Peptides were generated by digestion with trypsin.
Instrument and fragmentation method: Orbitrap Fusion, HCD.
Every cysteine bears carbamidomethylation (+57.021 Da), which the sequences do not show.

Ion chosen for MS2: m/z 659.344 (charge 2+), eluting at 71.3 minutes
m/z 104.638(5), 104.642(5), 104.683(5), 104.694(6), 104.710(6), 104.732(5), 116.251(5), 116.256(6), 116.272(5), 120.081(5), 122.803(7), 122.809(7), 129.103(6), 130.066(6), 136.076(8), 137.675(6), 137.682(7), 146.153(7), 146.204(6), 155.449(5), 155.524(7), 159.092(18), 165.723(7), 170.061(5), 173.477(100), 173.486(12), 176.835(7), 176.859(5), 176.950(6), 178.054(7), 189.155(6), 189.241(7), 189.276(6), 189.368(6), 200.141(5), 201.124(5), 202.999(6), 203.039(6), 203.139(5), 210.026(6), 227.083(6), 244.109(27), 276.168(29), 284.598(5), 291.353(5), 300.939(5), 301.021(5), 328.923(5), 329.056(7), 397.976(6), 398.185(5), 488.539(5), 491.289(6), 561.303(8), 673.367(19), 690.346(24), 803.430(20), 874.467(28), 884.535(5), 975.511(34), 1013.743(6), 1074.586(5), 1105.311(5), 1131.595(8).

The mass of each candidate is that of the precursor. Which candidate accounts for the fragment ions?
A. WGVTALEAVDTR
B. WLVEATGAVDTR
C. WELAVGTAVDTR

Select A (WGVTALEAVDTR). Counting the matched b and y ions gives 9 for A, 3 for B and 3 for C.

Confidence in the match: 0.99
Marked peaks: y9 (975.51), y2 (276.17), y8 (874.47), b2 (244.11), y6 (690.35), y7 (803.43), immonium W (159.09), y5 (561.30), y11 (1131.60), y10 (1074.59)